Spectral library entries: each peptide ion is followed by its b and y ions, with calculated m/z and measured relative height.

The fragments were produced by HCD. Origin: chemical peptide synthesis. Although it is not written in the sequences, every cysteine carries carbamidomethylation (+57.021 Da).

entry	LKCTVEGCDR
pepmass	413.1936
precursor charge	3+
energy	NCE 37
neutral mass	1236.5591
Ion m/z               Relative intensity    Annotation
175.119               683                   y1
225.592               59                    y3++
242.186               117                   b2
252.136               21                    b4++
254.103               35                    y4++
290.146               299                   y2
402.217               84                    b3
450.177               181                   y3
503.265               102                   b4
507.198               999                   y4
562.745               5                     y9++
602.333               17                    b5
636.241               692                   y5
735.309               55                    y6
836.357               49                    y7
996.387               43                    y8

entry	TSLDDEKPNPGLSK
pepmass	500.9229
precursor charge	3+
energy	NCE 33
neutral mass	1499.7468
Ion m/z               Relative intensity    Annotation
147.113               281                   y1
189.087               507                   b2
234.145               356                   y2
251.155               70                    y5++
347.229               65                    y3
356.703               61                    y7++
404.250               55                    y4
420.751               128                   y8++
485.272               207                   y9++
501.303               947                   y5
542.785               291                   y10++
600.299               994                   y11++
615.346               77                    y6
656.841               699                   y12++
700.357               370                   y13++
712.399               999                   y7
840.494               142                   y8
969.536               55                    y9
1199.590              57                    y11

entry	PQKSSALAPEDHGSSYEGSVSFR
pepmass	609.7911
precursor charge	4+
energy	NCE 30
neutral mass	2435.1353
Ion m/z               Relative intensity    Annotation
175.119               93                    y1
226.119               186                   b2
254.648               51                    y4++
298.164               27                    y5++
300.161               44                    b6++
322.187               112                   y2
326.674               64                    y6++
354.214               102                   b3
356.703               138                   b7++
391.196               19                    y7++
392.222               156                   b8++
409.219               759                   y3
421.211               15                    b12+++
440.218               15                    b13+++
441.246               35                    b4
469.228               32                    b14+++
472.727               16                    y8++
498.239               43                    b15+++
505.269               14                    b10++
508.288               321                   y4
528.278               18                    b5
551.909               93                    y15+++
552.594               52                    b16+++
562.783               25                    b11++
595.320               241                   y5
595.608               35                    b17+++
599.315               137                   b6
614.615               22                    b18+++
631.312               26                    b12++
652.341               907                   y6
656.799               94                    y12++
703.339               52                    b14++
712.399               130                   b7
714.313               75                    y13++
746.855               172                   b15++
778.834               43                    y14++
780.368               25                    y22+++
781.384               238                   y7
783.436               215                   b8
827.361               999                   y15++
828.387               448                   b16++
862.879               220                   y16++
892.908               60                    b17++
919.421               40                    y17++
921.419               73                    b18++
944.447               45                    y8
964.935               46                    b19++
1031.479              39                    y9
1118.511              35                    y10
1175.533              71                    y11

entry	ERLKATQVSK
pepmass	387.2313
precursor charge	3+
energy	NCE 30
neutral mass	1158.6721
Ion m/z               Relative intensity    Annotation
147.113               999                   y1
234.145               475                   y2
281.663               29                    y5++
286.151               286                   b2
299.687               250                   b5++
333.213               363                   y3
350.211               70                    b6++
381.229               676                   y7++
399.235               121                   b3
414.240               188                   b7++
461.272               164                   y4
463.775               93                    b8++
507.291               146                   b9++
527.330               332                   b4
562.320               282                   y5
633.357               215                   y6
827.473               71                    b7